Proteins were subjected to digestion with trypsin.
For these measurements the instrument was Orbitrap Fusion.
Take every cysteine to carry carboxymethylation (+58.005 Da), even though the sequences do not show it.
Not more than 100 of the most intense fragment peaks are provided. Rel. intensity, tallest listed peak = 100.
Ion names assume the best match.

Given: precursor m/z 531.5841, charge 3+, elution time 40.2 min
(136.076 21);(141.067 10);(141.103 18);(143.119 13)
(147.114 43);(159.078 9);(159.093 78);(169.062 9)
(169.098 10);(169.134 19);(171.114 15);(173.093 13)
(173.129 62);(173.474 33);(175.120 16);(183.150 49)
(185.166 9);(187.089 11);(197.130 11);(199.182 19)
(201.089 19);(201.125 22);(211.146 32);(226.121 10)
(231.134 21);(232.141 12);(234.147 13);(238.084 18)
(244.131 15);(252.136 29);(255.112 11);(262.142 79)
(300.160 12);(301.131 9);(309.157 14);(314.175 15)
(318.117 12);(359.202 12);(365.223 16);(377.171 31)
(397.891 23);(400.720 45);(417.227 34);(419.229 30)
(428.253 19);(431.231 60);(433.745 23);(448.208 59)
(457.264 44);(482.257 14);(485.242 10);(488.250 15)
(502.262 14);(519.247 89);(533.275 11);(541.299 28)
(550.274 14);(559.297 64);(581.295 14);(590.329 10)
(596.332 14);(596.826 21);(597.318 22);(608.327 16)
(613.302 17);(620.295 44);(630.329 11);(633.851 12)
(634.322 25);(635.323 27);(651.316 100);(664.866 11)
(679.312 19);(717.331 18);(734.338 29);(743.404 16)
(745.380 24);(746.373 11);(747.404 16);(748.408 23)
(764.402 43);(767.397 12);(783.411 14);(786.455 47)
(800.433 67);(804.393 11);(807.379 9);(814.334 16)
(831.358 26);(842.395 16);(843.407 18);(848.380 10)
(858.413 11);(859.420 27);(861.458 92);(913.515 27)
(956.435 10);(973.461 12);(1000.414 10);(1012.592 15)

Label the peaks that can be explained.
519.247 (y5), 262.142 (y2), 159.093 (imm. W), 559.297 (b5), 448.208 (y4), 620.295 (y6), 147.114 (y1), 377.171 (y3), 734.338 (y7), 859.420 (b7), 831.358 (y8-NH3), 745.380 (b6), 428.253 (b4), 141.103 (b3-H2O^2), 842.395 (b7-NH3), 244.131 (y2-H2O), 973.461 (b8), 300.160 (int. LGE), 318.117 (int. GEM), 848.380 (y8), 956.435 (b8-NH3)

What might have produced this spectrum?
KLGEMWNNTAADDK
Confidence: 99%
Lower-ranked matches: -
Another precursor seems to contribute: TVPLYESPR [z=2] - 175.120 (y1), 201.125 (b2), 488.250 (y4), 651.316 (y5), 764.402 (y6), 861.458 (y7)